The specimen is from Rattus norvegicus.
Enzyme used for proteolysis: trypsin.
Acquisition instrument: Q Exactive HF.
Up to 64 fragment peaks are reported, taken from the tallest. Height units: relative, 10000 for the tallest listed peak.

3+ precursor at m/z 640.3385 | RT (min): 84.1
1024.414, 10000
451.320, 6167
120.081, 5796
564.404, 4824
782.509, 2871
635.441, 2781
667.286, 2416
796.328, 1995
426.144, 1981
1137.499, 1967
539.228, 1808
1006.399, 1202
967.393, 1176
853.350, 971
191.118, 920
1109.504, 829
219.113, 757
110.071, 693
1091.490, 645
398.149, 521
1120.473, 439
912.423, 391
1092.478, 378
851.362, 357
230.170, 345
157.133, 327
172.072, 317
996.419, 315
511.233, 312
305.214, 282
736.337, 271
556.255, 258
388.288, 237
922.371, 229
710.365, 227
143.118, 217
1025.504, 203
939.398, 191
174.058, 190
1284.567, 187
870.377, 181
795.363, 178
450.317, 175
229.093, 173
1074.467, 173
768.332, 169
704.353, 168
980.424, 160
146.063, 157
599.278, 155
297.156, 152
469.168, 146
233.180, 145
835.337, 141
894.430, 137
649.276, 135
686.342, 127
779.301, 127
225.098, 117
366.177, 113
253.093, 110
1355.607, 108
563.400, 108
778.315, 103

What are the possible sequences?
(ac)-MDHLQEGNGIFALK(tmtpro), 0.99

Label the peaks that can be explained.
ion	m/z
immonium H	110.071
immonium F	120.081
a1+	146.063
int. GN	172.072
b1+	174.058
int. FA-CO	191.118
int. FA	219.113
int. DH-CO	225.098
int. GNG	229.093
int. DH	253.093
tag ion	305.214
int. DHL	366.177
a3+	398.149
b3+	426.144
y1+	451.320
a4+	511.233
b4+	539.228
y2+	564.404
y3+	635.441
b5-H2O+	649.276
b5+	667.286
a6+	768.332
b6-H2O+	778.315
b6-NH3+	779.301
y4+	782.509
b6+	796.328
b7-H2O+	835.337
b7+	853.350
a8+	939.398
b8+	967.393
a9+	996.419
b9-H2O+	1006.399
b9+	1024.414
a10+	1109.504
b10-NH3+	1120.473
b10+	1137.499
b11+	1284.567
b12+	1355.607

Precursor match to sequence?
The theoretical value, m/z 640.3387, yields a relative error of -0.3 ppm.

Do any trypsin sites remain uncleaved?
No missed sites.

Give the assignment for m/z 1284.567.
The ion b11+ accounts for m/z 1284.567: the first 11 residues (MDHLQEGNGIF), charge 1+.

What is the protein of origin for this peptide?
Serpin B6 (Serpinb6a, A0ABK0LM84), residues 65 to 78.